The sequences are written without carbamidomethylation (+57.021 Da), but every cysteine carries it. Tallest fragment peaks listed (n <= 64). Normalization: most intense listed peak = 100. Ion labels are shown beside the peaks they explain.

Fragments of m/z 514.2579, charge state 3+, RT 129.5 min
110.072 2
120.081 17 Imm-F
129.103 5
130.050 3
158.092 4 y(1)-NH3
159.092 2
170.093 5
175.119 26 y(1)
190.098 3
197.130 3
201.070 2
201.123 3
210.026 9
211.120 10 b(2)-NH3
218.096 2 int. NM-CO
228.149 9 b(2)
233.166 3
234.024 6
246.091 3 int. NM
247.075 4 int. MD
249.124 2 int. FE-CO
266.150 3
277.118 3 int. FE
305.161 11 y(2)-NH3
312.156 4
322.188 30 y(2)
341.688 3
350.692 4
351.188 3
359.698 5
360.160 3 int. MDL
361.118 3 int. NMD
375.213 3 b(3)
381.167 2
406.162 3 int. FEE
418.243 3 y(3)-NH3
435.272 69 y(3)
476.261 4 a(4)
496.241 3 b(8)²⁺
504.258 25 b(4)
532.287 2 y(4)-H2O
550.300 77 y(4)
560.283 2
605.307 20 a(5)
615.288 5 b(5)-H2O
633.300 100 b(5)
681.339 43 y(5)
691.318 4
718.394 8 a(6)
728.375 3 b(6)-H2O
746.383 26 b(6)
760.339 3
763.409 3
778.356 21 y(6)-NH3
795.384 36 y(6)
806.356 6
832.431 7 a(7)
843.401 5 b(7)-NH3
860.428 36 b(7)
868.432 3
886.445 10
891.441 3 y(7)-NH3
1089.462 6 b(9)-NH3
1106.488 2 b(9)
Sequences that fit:
  ARFEELNMDLFR - 0.99
Error: +1.0 ppm
Measured neutral mass: 1539.752 Da
Order not shown by the fragments: A1-R2

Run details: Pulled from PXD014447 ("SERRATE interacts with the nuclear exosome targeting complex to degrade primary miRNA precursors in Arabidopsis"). Species: Arabidopsis thaliana. The protein sample was treated with trypsin for digestion. Spectra from Q Exactive.